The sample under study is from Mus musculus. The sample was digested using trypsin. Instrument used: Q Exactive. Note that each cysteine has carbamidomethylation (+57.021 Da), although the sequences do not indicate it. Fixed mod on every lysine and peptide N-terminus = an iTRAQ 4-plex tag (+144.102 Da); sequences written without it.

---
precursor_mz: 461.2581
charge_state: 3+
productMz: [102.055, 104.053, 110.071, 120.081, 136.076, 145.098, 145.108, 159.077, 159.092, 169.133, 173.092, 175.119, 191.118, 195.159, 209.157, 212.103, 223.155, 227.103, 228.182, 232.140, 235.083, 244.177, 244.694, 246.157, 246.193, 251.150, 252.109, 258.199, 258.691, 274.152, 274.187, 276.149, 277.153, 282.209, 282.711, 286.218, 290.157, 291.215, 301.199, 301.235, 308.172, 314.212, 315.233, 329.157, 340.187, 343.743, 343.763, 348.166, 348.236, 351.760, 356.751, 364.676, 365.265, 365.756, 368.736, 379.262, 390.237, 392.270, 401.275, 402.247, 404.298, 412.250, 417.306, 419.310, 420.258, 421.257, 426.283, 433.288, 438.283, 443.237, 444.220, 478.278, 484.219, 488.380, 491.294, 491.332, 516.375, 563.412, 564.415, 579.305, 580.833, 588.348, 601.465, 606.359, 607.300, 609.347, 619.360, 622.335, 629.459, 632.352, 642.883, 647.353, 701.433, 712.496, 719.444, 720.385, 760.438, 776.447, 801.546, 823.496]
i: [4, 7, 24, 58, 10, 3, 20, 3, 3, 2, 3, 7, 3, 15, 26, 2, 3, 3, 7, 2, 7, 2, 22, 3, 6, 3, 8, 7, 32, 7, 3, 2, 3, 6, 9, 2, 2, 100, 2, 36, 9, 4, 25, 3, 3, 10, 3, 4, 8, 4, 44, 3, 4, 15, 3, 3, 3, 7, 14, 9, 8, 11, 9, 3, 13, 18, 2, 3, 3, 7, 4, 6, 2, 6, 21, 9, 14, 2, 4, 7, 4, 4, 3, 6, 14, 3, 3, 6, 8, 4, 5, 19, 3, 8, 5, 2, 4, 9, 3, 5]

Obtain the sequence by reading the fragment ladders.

The uncharged mass of the precursor at m/z 461.2581 (3+) is 1380.752 Da.

y series from the C-terminal end, starting value H2O + H+ (19.018):
y1 291.215: +272.197 = K(+144.10)
y2 420.258: +129.043 = E
y3 491.294: +71.036 = A
y4 622.335: +131.041 = M
Interval from the last y ion to the full peptide (MH+): 759.42 = a gap, not read here

For the b series, read from the N-terminus and start from a proton (1.007):
b1 308.172: +307.165 = Y with the terminal +144.10
b2 421.257: +113.085 = L/I
b4 647.353: +226.096 = a gap, perhaps E + P
b5 760.438: +113.085 = L/I

That gives YL[226.096]LMAEK; these steps do not settle the rest. Each L may be isoleucine.

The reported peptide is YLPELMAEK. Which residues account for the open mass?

- PE: calculated 226.095, observed 226.096
Peptide mass: 1380.757 Da (calculated).

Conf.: 99%
Fragment assignments: 291.215: y1 +K, 420.258: y2 +E, 491.294: y3 +A, 622.335: y4 +M, 308.172: b1 +Y, 421.257: b2 +L, 647.353: b4 +PE, 760.438: b5 +L, 274.187: y1-NH3, 402.247: y2-H2O, 619.360: a4, 340.187: int LPE, 102.055: Imm-E, 104.053: Imm-M, 136.076: Imm-Y, 145.108: cleaved tag